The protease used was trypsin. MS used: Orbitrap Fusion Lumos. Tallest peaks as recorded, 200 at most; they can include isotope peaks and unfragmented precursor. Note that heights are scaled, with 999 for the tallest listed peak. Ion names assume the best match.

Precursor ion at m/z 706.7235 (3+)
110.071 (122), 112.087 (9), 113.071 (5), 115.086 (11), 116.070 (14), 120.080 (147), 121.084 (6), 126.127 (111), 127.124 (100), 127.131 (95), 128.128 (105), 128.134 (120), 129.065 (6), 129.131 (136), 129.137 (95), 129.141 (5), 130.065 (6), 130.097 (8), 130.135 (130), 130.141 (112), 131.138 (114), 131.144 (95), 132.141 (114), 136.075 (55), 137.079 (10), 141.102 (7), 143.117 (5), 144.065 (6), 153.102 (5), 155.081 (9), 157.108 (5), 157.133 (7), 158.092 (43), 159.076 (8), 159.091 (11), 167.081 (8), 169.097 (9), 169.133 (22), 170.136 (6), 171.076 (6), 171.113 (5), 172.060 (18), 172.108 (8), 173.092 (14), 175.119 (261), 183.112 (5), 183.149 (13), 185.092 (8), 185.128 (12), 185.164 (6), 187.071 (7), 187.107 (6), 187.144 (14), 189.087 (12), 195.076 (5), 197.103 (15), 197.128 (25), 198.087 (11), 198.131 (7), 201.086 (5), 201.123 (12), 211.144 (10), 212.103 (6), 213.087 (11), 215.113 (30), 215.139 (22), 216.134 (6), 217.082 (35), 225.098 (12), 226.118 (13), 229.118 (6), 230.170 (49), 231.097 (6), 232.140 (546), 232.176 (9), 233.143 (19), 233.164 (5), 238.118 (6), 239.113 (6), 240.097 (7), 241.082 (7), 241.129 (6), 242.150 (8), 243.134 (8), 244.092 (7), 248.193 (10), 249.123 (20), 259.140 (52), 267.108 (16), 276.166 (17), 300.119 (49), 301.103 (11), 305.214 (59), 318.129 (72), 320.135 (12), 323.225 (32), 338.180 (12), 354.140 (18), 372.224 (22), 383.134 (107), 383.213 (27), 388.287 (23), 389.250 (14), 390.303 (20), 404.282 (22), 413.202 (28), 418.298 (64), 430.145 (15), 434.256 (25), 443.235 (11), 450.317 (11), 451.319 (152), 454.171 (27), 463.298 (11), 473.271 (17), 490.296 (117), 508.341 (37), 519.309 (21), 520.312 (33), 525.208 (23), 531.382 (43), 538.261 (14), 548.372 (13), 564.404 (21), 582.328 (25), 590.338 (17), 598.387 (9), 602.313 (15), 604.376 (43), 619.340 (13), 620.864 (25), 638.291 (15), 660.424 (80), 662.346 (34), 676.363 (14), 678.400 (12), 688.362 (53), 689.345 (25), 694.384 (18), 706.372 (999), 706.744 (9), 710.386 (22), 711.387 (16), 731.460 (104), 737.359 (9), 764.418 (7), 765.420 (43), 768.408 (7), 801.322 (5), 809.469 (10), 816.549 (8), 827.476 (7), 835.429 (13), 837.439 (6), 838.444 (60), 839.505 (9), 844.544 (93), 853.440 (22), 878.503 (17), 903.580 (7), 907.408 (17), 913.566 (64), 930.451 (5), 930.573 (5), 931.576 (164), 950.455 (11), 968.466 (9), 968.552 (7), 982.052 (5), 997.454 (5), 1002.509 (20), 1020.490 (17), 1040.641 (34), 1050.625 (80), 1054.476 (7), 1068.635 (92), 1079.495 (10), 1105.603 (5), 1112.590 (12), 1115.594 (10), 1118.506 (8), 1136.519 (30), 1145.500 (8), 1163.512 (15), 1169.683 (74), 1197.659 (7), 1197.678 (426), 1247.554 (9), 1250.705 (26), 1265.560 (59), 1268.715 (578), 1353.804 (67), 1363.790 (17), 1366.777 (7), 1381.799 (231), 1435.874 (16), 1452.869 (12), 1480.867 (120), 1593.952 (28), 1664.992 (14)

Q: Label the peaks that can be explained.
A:
* 1268.72 = b9
* 232.14 = y2
* 1197.68 = b8
* 175.12 = y1
* 1381.80 = b10
* 931.58 = b6
* 129.13 = reporter
* 130.14 = reporter
* 110.07 = immonium H
* 1480.87 = b11
* 128.13 = reporter
* 132.14 = reporter
* 131.14 = reporter
* 130.14 = reporter
* 126.13 = reporter
* 383.13 = y3
* 128.13 = reporter
* 731.46 = b4
* 127.12 = reporter
* 131.14 = reporter
* 129.14 = reporter
* 127.13 = reporter
* 844.54 = b5
* 1068.64 = b7
* 660.42 = b3
* 1050.63 = b7-H2O
* 1169.68 = a8
* 1353.80 = a10
* 913.57 = b6-H2O
* 418.30 = b1
* 305.21 = tag ion
* 531.38 = b2
* 158.09 = y1-NH3
* 1040.64 = a7
* 215.11 = y2-NH3
* 1593.95 = b12
* 454.17 = y4
* 1250.71 = b9-H2O
* 525.21 = y5
* 215.14 = IE-CO internal
* 390.30 = a1
* 233.14 = y2 isotope
* 354.14 = SHE internal
* 1363.79 = b10-H2O
* 590.34 = b8-H2O²⁺
* 267.11 = HE internal
* 197.10 = SH-CO internal
* 638.29 = y6
* 173.09 = EA-CO internal
* 1664.99 = b13
* 225.10 = SH internal
* 185.13 = AL internal
* 338.18 = LSH internal
* 1452.87 = a11
* 201.12 = LS internal
* 112.09 = immonium R-NH3
* 737.36 = y7
* 243.13 = IE internal
* 816.55 = a5
* 903.58 = a6
* 157.13 = AL-CO internal
* 239.11 = HE-CO internal
* 129.14 = reporter
* 157.11 = y1-H2O
* 183.11 = LS-H2O internal
* 201.09 = EA internal

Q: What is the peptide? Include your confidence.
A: [TMTpro]-LIEALSHEAIVLAAC[Trioxidation]GR, 90%

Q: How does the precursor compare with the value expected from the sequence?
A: A theoretical m/z of 706.7231 puts the error at +0.5 ppm.

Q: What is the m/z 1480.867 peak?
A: m/z 1480.867 corresponds to b11, i.e. the first 11 residues (LIEALSHEAIV), charge 1+.

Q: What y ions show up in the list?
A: y1, y2, y3, y4, y5, y6 and y7.